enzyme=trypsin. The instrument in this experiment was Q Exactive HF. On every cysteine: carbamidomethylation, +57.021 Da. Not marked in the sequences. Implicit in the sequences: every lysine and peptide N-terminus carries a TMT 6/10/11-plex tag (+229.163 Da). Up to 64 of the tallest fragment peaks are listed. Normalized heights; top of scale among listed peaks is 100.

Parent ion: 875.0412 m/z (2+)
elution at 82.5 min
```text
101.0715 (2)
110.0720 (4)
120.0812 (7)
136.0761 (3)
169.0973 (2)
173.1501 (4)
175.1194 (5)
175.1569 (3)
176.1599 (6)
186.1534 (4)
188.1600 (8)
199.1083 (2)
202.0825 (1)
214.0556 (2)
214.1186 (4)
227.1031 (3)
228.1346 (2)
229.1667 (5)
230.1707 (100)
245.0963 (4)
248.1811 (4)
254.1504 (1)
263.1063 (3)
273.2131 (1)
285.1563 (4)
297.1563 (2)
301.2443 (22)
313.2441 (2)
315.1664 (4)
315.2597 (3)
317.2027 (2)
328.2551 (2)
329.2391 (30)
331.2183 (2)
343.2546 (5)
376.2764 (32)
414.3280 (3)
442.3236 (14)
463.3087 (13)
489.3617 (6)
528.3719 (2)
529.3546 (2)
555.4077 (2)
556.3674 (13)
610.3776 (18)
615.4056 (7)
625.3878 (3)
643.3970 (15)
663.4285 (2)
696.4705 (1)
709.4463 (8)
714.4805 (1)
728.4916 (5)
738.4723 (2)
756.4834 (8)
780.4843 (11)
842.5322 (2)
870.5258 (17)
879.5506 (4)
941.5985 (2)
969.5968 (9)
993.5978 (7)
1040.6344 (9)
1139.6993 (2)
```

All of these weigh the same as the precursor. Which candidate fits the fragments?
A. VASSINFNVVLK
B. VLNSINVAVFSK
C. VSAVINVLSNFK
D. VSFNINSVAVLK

Candidate B. Matches among the b and y ions: 3 for A, 16 for B, 2 for C and 3 for D.

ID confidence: high
Explained peaks: Imm-F (120.0812); int. NS (202.0825); int. NV (214.1186); int. LN (228.1346); intact tag (230.1707); int. NVA (285.1563); int. LNS-18 (297.1563); a1 (301.2443); int. LNS (315.1664); b1 (329.2391); y1 (376.2764); a2 (414.3280); b2 (442.3236); y2 (463.3087); a3 (528.3719); b3 (556.3674); y3 (610.3776); a4 (615.4056); b4-18 (625.3878); b4 (643.3970); y4 (709.4463); a5 (728.4916); b5-18 (738.4723); b5 (756.4834); y5 (780.4843); a6 (842.5322); b6 (870.5258); y6 (879.5506); a7 (941.5985); b7 (969.5968); y7 (993.5978); b8 (1040.6344); b9 (1139.6993)